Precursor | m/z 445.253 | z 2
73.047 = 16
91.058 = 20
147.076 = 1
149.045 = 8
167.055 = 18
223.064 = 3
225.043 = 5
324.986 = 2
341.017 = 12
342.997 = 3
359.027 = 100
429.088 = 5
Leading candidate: SSDGIVLAK
Estimated confidence: 60%
Close rivals: nothing close
Annotated peaks: 147.076 a2

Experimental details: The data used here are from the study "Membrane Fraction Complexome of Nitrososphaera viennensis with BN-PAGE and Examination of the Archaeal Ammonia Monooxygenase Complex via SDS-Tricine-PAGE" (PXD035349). The origin of the sample is Nitrososphaera viennensis EN76. Recorded for this sample: strain: EN76; material: membrane fraction; medium: freshwater medium with ammonium chloride and pyruvate; setting: continuous bioreactor culture; extract: n-dodecyl-beta-D-maltoside solubilised membrane proteins, gel bands. Cleaved with trypsin. Acquisition was done on Q Exactive HF. Fragment peaks have been charge-reduced to 1+ wherever their charge could be determined.